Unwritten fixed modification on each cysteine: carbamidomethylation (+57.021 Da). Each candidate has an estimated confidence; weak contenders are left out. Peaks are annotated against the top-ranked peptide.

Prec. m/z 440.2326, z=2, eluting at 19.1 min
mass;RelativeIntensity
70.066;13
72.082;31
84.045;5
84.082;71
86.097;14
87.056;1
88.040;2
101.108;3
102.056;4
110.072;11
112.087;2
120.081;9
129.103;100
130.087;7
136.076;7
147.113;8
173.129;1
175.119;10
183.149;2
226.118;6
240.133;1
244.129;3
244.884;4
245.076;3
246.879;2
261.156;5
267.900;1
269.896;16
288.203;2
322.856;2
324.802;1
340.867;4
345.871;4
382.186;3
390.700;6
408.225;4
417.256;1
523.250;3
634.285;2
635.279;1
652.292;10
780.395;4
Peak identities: y1 at 147.113; y2 at 261.156; y3 at 408.225; y4 at 523.250; y5 at 652.292; y6 at 780.395; y6^2 at 390.700; y1-H2O at 129.103; y1-NH3 at 130.087; y2-NH3 at 244.129; y5-H2O at 634.285; y5-NH3 at 635.279; y6-NH3^2 at 382.186; immonium V at 72.082; immonium E-H2O at 84.045; immonium K-NH3 at 84.082; immonium N at 87.056; immonium D at 88.040; immonium K at 101.108; immonium E at 102.056; immonium F at 120.081
Matches:
1) VKEDFNK (high, 99%)
Modified residues: none | Bond coverage: 6 of 6 | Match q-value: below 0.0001 | Neutral mass: 878.451 Da | Stretches of unproven order: none

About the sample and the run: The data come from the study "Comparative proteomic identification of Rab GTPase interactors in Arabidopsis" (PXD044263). Source species: Arabidopsis thaliana. The study sought candidate interactors of post-Golgi Rab GTPases in Arabidopsis roots. GFP-tagged RAB-A5c, RAB-A2a and RAB-G3f were pulled down with anti-GFP beads from crosslinked microsomes, with untagged wild-type Col-0 plants as control, about three replicates per line. Interactor lists were ranked by comparing the proteomes. Conditions of this sample: strain: Col-0; material: roots; treatment: naphthyl acetic acid; dose: 5 µM; time: 3 days after treatment (17 days growth); medium: 0.3x Murashige and Skoog, 1% sucrose, liquid; extract: anti-GFP co-immunoprecipitation of crosslinked microsomes. Cleavage enzyme: trypsin. Tandem mass spectra were obtained on Q Exactive.